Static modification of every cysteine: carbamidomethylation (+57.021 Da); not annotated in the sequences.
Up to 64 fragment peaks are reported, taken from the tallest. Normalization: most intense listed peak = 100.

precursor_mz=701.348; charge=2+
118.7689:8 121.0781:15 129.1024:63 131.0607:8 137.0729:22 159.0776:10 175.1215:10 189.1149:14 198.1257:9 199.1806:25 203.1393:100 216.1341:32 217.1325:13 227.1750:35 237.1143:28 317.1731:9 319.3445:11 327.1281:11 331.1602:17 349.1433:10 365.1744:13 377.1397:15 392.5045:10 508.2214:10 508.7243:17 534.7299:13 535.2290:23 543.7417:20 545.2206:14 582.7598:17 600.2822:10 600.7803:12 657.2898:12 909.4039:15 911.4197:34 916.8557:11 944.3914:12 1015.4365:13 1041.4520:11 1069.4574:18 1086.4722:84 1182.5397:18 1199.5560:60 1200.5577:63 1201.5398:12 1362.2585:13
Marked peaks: 159.08 GT internal; 198.13 b(2)-18; 199.18 LL-28 internal; 203.14 y(2); 216.13 b(2); 227.18 LL internal; 327.13 DPN internal; 331.16 b(3); 349.14 b(7)-17(2+); 508.22 b(10)(2+); 534.73 b(11)-18(2+); 535.23 b(11)-17(2+); 543.74 b(11)(2+); 600.28 b(12)(2+); 600.78 b(12)(2+) 13C; 657.29 b(6); 944.39 b(9); 1015.44 b(10); 1086.47 b(11); 1182.54 b(12)-17; 1199.56 b(12); 1200.56 b(12) 13C
First choice: SKDPNDGTEAALLA (prob. 0.99)
Modified residues: none
Calculated monoisotopic mass: 1400.6783 Da
Intensity explained: 60%
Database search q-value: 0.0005
Organism: Physcomitrium patens
Observed mass: 1400.681 Da
Residues whose order the peaks leave open: S1-K2, P4-D6, G7-E9, L13-A14

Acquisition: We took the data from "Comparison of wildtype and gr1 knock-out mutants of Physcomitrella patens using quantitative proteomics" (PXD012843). The sample originates from Physcomitrium patens. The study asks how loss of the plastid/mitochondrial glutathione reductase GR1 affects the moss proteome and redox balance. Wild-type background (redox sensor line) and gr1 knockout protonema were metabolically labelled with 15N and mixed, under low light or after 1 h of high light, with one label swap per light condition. Recorded for this sample: material: protonema; treatment: low light; mixed genotypes: wild type background (plastid roGFP2 sensor line) and gr1 knockout. The digest was prepared with trypsin. Spectra were recorded on Q Exactive using HCD fragmentation.